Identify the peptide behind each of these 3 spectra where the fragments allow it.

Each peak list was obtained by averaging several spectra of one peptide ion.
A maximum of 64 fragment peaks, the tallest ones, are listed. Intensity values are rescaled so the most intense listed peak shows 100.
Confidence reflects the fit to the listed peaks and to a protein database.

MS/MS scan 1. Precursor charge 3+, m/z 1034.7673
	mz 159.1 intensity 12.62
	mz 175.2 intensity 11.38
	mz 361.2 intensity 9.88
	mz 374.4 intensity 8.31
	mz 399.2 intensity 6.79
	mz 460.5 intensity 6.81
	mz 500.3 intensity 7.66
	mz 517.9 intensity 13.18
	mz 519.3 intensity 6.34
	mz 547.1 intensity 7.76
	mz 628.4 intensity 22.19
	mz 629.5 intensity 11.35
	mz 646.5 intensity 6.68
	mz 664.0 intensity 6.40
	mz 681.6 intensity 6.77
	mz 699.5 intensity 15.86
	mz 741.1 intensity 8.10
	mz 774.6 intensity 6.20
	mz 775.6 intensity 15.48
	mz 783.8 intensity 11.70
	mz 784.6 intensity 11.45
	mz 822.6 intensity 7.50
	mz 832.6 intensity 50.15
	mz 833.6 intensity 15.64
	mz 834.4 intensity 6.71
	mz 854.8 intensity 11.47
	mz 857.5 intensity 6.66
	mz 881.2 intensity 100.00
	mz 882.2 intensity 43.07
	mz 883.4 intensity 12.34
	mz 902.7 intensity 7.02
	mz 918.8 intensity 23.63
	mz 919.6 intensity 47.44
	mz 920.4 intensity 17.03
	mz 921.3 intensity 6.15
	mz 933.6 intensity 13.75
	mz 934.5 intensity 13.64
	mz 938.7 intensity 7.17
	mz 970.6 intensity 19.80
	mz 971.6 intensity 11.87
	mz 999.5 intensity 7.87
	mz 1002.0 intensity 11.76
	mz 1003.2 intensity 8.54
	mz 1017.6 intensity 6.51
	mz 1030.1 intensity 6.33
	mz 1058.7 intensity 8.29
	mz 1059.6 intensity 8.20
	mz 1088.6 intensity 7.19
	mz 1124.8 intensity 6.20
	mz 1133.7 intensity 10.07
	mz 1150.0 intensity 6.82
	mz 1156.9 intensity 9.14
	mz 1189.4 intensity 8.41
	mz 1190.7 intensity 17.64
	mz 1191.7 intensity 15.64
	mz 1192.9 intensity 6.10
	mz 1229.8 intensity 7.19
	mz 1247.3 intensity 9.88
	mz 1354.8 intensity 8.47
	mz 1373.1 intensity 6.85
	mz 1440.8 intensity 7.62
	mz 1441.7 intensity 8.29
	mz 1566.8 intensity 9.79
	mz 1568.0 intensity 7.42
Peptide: ASSDWVM(+15.99)TSM(+15.99)M(+15.99)NGTDSYGVTTGFGATSHR (confidence 98%)
Formula: C127H192N36O49S3 | Backbone bonds with an ion: 15 of 28
Explained peaks:
	mz 159.1 intensity 12.62 "unknown"
	mz 175.2 intensity 11.38 "y1"
	mz 361.2 intensity 9.88 "b4"
	mz 374.4 intensity 8.31 "unknown"
	mz 399.2 intensity 6.79 "y3"
	mz 460.5 intensity 6.81 "unknown"
	mz 500.3 intensity 7.66 "y4"
	mz 517.9 intensity 13.18 "y10++"
	mz 519.3 intensity 6.34 "unknown"
	mz 547.1 intensity 7.76 "unknown"
	mz 628.4 intensity 22.19 "y6"
	mz 629.5 intensity 11.35 "y6 iso1"
	mz 646.5 intensity 6.68 "b6"
	mz 664.0 intensity 6.40 "unknown"
	mz 681.6 intensity 6.77 "unknown"
	mz 699.5 intensity 15.86 "unknown"
	mz 741.1 intensity 8.10 "unknown"
	mz 774.6 intensity 6.20 "b14++"
	mz 775.6 intensity 15.48 "y7"
	mz 783.8 intensity 11.70 "unknown"
	mz 784.6 intensity 11.45 "unknown"
	mz 822.6 intensity 7.50 "unknown"
	mz 832.6 intensity 50.15 "y8"
	mz 833.6 intensity 15.64 "y8 iso1"
	mz 834.4 intensity 6.71 "unknown"
	mz 854.8 intensity 11.47 "unknown"
	mz 857.5 intensity 6.66 "y17++"
	mz 881.2 intensity 100.00 "unknown"
	mz 882.2 intensity 43.07 "unknown"
	mz 883.4 intensity 12.34 "unknown"
	mz 902.7 intensity 7.02 "unknown"
	mz 918.8 intensity 23.63 "unknown"
	mz 919.6 intensity 47.44 "unknown"
	mz 920.4 intensity 17.03 "unknown"
	mz 921.3 intensity 6.15 "unknown"
	mz 933.6 intensity 13.75 "y9"
	mz 934.5 intensity 13.64 "unknown"
	mz 938.7 intensity 7.17 "unknown"
	mz 970.6 intensity 19.80 "unknown"
	mz 971.6 intensity 11.87 "unknown"
	mz 999.5 intensity 7.87 "unknown"
	mz 1002.0 intensity 11.76 "unknown"
	mz 1003.2 intensity 8.54 "unknown"
	mz 1017.6 intensity 6.51 "y10-NH3"
	mz 1030.1 intensity 6.33 "unknown"
	mz 1058.7 intensity 8.29 "unknown"
	mz 1059.6 intensity 8.20 "unknown"
	mz 1088.6 intensity 7.19 "unknown"
	mz 1124.8 intensity 6.20 "unknown"
	mz 1133.7 intensity 10.07 "y11"
	mz 1150.0 intensity 6.82 "unknown"
	mz 1156.9 intensity 9.14 "unknown"
	mz 1189.4 intensity 8.41 "unknown"
	mz 1190.7 intensity 17.64 "y12"
	mz 1191.7 intensity 15.64 "y12 iso1"
	mz 1192.9 intensity 6.10 "unknown"
	mz 1229.8 intensity 7.19 "unknown"
	mz 1247.3 intensity 9.88 "unknown"
	mz 1354.8 intensity 8.47 "unknown"
	mz 1373.1 intensity 6.85 "unknown"
	mz 1440.8 intensity 7.62 "y14"
	mz 1441.7 intensity 8.29 "y14 iso1"
	mz 1566.8 intensity 9.79 "unknown"
	mz 1568.0 intensity 7.42 "unknown"

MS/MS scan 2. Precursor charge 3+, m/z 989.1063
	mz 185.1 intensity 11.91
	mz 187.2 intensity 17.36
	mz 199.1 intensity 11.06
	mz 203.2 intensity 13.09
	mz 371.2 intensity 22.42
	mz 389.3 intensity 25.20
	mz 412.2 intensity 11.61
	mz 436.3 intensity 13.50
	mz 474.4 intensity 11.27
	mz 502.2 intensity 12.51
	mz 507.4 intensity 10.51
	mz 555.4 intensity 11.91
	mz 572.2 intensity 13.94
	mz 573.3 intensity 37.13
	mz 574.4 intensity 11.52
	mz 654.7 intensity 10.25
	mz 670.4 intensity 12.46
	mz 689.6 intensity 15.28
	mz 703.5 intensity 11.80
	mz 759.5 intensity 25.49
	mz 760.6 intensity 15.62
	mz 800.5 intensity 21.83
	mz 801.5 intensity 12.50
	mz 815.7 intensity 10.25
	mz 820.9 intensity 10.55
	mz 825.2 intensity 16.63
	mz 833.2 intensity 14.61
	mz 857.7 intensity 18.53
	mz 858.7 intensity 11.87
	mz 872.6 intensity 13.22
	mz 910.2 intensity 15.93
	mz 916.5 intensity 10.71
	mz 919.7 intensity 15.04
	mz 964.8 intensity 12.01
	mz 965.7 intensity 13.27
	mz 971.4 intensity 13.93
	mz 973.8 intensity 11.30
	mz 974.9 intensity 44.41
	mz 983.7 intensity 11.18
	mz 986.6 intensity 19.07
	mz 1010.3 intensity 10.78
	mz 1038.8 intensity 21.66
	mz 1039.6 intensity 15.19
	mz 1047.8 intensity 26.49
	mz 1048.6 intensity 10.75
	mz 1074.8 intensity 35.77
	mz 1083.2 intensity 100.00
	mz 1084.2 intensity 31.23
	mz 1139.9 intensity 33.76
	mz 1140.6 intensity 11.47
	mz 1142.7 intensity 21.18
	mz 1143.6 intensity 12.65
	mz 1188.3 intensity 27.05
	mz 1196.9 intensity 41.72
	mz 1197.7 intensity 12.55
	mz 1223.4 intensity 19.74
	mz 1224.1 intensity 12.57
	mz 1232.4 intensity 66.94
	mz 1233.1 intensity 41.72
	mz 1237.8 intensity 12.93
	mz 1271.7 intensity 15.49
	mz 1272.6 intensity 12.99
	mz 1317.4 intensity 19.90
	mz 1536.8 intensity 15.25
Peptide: DSEGLANIAEQGDQHQEGVN(+0.98)LGEHSSDK (confidence 30%); DSEGLANIAEQGDQ(+0.98)HQEGVNLGEHSSDK (confidence 30%); DSEGLANIAEQGDQHQ(+0.98)EGVNLGEHSSDK (confidence 20%); DSEGLANIAEQ(+0.98)GDQHQEGVNLGEHSSDK (confidence 10%)
Localization is not certain.
Explained peaks for the first candidate:
	mz 185.1 intensity 11.91 "b2-H2O"
	mz 187.2 intensity 17.36 "unknown"
	mz 199.1 intensity 11.06 "unknown"
	mz 203.2 intensity 13.09 "b2"
	mz 371.2 intensity 22.42 "b4-H2O"
	mz 389.3 intensity 25.20 "b4"
	mz 412.2 intensity 11.61 "unknown"
	mz 436.3 intensity 13.50 "y4"
	mz 474.4 intensity 11.27 "unknown"
	mz 502.2 intensity 12.51 "b5"
	mz 507.4 intensity 10.51 "unknown"
	mz 555.4 intensity 11.91 "b6-H2O or y5-H2O"
	mz 572.2 intensity 13.94 "unknown"
	mz 573.3 intensity 37.13 "y5 or b6"
	mz 574.4 intensity 11.52 "unknown"
	mz 654.7 intensity 10.25 "unknown"
	mz 670.4 intensity 12.46 "b7-NH3"
	mz 689.6 intensity 15.28 "unknown"
	mz 703.5 intensity 11.80 "unknown"
	mz 759.5 intensity 25.49 "y7"
	mz 760.6 intensity 15.62 "y7 iso1"
	mz 800.5 intensity 21.83 "b8"
	mz 801.5 intensity 12.50 "b8 iso1"
	mz 815.7 intensity 10.25 "unknown"
	mz 820.9 intensity 10.55 "unknown"
	mz 825.2 intensity 16.63 "unknown"
	mz 833.2 intensity 14.61 "unknown"
	mz 857.7 intensity 18.53 "unknown"
	mz 858.7 intensity 11.87 "unknown"
	mz 872.6 intensity 13.22 "y8"
	mz 910.2 intensity 15.93 "unknown"
	mz 916.5 intensity 10.71 "unknown"
	mz 919.7 intensity 15.04 "y17++"
	mz 964.8 intensity 12.01 "unknown"
	mz 965.7 intensity 13.27 "unknown"
	mz 971.4 intensity 13.93 "unknown"
	mz 973.8 intensity 11.30 "unknown"
	mz 974.9 intensity 44.41 "unknown"
	mz 983.7 intensity 11.18 "y18++"
	mz 986.6 intensity 19.07 "unknown"
	mz 1010.3 intensity 10.78 "unknown"
	mz 1038.8 intensity 21.66 "unknown"
	mz 1039.6 intensity 15.19 "unknown"
	mz 1047.8 intensity 26.49 "b20++"
	mz 1048.6 intensity 10.75 "unknown"
	mz 1074.8 intensity 35.77 "y20-H2O++"
	mz 1083.2 intensity 100.00 "y20++"
	mz 1084.2 intensity 31.23 "unknown"
	mz 1139.9 intensity 33.76 "y21++"
	mz 1140.6 intensity 11.47 "unknown"
	mz 1142.7 intensity 21.18 "unknown"
	mz 1143.6 intensity 12.65 "y11"
	mz 1188.3 intensity 27.05 "b23-H2O++ or y22-H2O++"
	mz 1196.9 intensity 41.72 "y22++ or b23++"
	mz 1197.7 intensity 12.55 "unknown"
	mz 1223.4 intensity 19.74 "unknown"
	mz 1224.1 intensity 12.57 "unknown"
	mz 1232.4 intensity 66.94 "y23++"
	mz 1233.1 intensity 41.72 "unknown"
	mz 1237.8 intensity 12.93 "unknown"
	mz 1271.7 intensity 15.49 "unknown"
	mz 1272.6 intensity 12.99 "unknown"
	mz 1317.4 intensity 19.90 "unknown"
	mz 1536.8 intensity 15.25 "unknown"

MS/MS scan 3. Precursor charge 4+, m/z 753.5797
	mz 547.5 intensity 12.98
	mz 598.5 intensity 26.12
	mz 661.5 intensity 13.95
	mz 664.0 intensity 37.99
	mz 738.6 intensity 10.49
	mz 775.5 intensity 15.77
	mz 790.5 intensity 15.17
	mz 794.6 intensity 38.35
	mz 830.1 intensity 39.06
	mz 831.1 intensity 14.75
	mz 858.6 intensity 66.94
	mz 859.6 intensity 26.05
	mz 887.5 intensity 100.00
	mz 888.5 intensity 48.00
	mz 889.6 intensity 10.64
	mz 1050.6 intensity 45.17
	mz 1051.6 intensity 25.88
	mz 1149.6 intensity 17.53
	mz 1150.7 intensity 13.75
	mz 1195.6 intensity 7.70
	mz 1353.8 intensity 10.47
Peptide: DHASQHVSDSMMM(+15.99)NAGFVYPENTPTTK (confidence 50%); DHASQHVSDSMM(+15.99)MNAGFVYPENTPTTK (confidence 35%); DHASQHVSDSM(+15.99)MMNAGFVYPENTPTTK (confidence 15%)
Localization is not certain.
Explained peaks for the first candidate:
	mz 547.5 intensity 12.98 "y5"
	mz 598.5 intensity 26.12 "b11++"
	mz 661.5 intensity 13.95 "y6"
	mz 664.0 intensity 37.99 "b12++"
	mz 738.6 intensity 10.49 "unknown"
	mz 775.5 intensity 15.77 "b7"
	mz 790.5 intensity 15.17 "y7"
	mz 794.6 intensity 38.35 "b14++"
	mz 830.1 intensity 39.06 "b15++"
	mz 831.1 intensity 14.75 "unknown"
	mz 858.6 intensity 66.94 "b16++"
	mz 859.6 intensity 26.05 "unknown"
	mz 887.5 intensity 100.00 "y8"
	mz 888.5 intensity 48.00 "y8 iso1"
	mz 889.6 intensity 10.64 "unknown"
	mz 1050.6 intensity 45.17 "y9"
	mz 1051.6 intensity 25.88 "y9 iso1"
	mz 1149.6 intensity 17.53 "y10"
	mz 1150.7 intensity 13.75 "y10 iso1"
	mz 1195.6 intensity 7.70 "b11"
	mz 1353.8 intensity 10.47 "y12"

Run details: Species of origin: Zea mays. The experiment used HCD for fragmentation. MS2 resolution: low (0.5 m/z tolerance).